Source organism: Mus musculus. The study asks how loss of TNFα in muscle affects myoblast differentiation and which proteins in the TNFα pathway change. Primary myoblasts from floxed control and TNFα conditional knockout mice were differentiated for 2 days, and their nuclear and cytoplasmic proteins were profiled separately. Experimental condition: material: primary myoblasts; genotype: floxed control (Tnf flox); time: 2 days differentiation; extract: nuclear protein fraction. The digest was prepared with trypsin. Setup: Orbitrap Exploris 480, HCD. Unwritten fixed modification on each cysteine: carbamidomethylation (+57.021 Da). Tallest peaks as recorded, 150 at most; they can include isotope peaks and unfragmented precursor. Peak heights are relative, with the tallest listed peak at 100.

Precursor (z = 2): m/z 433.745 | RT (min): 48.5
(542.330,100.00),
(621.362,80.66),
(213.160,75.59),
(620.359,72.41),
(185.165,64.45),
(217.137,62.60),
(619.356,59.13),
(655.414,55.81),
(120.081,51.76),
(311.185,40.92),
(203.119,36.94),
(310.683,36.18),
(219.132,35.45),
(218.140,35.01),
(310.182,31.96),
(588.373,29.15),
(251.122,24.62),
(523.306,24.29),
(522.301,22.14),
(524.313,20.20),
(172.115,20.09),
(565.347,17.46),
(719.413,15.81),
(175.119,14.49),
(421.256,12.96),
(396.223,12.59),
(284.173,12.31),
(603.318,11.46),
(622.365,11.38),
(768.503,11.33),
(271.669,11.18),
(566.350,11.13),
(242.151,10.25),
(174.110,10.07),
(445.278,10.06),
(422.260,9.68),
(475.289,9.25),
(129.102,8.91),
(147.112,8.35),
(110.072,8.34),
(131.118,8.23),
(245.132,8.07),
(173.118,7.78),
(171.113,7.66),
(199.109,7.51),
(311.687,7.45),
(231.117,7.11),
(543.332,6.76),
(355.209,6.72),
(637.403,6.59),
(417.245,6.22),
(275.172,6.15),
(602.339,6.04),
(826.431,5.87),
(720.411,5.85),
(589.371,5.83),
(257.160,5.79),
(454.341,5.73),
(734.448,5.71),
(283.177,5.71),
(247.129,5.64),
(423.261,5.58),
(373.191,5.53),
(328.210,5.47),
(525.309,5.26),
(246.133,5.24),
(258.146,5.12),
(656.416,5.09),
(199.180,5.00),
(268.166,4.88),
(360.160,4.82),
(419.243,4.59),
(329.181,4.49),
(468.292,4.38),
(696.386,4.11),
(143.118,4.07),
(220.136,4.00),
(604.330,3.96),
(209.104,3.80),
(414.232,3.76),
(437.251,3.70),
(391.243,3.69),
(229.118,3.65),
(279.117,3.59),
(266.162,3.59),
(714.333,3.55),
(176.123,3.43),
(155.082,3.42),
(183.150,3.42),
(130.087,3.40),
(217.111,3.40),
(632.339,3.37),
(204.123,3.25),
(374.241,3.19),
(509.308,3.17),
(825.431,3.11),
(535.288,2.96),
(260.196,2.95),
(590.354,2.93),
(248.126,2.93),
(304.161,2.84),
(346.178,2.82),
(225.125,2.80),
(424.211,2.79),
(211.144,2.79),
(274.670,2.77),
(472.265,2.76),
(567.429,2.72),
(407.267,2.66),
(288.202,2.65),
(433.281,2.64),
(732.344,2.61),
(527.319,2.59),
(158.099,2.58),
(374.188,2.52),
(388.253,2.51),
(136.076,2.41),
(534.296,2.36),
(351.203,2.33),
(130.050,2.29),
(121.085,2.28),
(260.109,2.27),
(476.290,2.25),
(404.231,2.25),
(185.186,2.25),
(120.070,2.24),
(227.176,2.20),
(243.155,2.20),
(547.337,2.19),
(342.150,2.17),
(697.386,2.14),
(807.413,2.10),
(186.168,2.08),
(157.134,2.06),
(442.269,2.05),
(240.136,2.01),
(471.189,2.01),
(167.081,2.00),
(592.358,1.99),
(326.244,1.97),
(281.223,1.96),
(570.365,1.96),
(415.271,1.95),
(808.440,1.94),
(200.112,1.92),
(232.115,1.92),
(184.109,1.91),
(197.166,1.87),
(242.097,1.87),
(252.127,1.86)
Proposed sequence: FMLTNLK
How sure: probable
Modifications: none; Formula: C40H67N9O10S; Calculated mass: 865.4732 Da; Explained intensity: 12%; Bonds covered: 6 of 6; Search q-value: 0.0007; Organism: Mus musculus
Peak assignments: Imm-F = 120.081, Imm-F isotope = 121.085, y1-H2O = 129.102, y1-NH3 = 130.087, y1 = 147.112, a2 = 251.122, a2 isotope = 252.127, y2 = 260.196, b2 = 279.117, y6-H2O++ = 351.203, b3-H2O = 374.188, y3 = 374.241, y4 = 475.289, y4 isotope = 476.290, y5-H2O = 570.365, y5 = 588.373, y5 isotope = 589.371, y6 = 719.413, y6 isotope = 720.411
Likely also present: LQMVEMPLAHK (3+), giving b2 = 242.151, y2 = 284.173, y3 = 355.209, b3 = 373.191, y4 = 468.292, y5 = 565.347, y6 = 696.386, b6 = 732.344, y7 = 825.431